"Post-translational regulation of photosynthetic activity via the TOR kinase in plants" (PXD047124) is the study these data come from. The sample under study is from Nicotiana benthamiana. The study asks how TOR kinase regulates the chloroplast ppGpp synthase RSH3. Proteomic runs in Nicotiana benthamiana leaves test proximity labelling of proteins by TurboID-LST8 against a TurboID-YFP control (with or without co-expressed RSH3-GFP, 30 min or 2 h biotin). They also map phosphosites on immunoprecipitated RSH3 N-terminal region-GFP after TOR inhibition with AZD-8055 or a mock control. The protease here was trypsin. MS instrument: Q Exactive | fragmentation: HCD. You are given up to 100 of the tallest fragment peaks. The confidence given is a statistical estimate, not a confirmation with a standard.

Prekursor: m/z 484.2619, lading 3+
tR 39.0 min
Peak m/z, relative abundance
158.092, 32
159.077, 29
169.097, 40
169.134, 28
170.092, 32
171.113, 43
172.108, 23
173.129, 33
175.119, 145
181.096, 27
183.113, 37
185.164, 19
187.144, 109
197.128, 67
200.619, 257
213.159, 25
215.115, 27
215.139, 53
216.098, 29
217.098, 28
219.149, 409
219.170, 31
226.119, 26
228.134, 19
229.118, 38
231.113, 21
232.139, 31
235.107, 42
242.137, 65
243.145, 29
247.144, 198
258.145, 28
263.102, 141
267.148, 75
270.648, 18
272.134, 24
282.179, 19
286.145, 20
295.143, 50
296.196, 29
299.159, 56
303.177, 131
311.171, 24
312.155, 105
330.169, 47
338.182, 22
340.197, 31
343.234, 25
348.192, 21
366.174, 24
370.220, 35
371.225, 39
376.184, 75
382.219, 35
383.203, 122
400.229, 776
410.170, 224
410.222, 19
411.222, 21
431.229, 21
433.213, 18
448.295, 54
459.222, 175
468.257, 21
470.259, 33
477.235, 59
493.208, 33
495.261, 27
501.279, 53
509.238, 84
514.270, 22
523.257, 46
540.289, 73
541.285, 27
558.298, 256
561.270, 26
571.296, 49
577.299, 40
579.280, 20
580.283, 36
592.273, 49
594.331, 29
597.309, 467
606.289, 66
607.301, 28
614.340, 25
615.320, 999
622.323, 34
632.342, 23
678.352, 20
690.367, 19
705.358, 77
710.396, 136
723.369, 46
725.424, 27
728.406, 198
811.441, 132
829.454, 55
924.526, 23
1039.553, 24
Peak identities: {"y1 +R": 175.12, "y2 +G": 232.14, "y3 +A": 303.18, "y4 +P": 400.23, "y4^2": 200.62, "y5 +T": 501.28, "y6 +G": 558.30, "y7 +G": 615.32, "y8 +I": 728.41, "y9 +T": 829.45, "b2 +VF": 247.14, "b4 +FD": 509.24, "b5 +L": 622.32, "b6 +T": 723.37, "y1-17": 158.09, "y2-17": 215.12, "y4-18": 382.22, "y4-17": 383.20, "y5-18^2": 242.14, "y6-18": 540.29, "y6-18^2": 270.65, "y7-18": 597.31, "y7-18^2": 299.16, "y8-18": 710.40, "y9-18": 811.44, "y10-18": 924.53, "y11-18": 1039.55, "b6-18": 705.36, "a2": 219.15, "a5": 594.33, "internal-GT": 159.08, "internal-PA": 169.10, "internal-IG": 171.11, "internal-LT-28": 187.14, "internal-LT-18": 197.13, "internal-LT": 215.14, "internal-GGT": 216.10, "internal-PAG": 226.12, "internal-IGG": 228.13, "internal-DL": 229.12, "internal-FD-28": 235.11, "internal-FD": 263.10, "internal-FF-28": 267.15, "internal-FF": 295.14, "internal-FDL": 376.18, "internal-FFD": 410.17, "internal-FDLT": 477.24, "internal-FFDL": 523.26}
First choice: VFFDLTIGGTPAGR - 0.99
Formula: C67H103N17O19 | Monoisotopic mass: 1449.7616 Da | Bonds covered: 11 of 13 | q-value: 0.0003 | Stretches of unproven order: V1-F2, F3-D4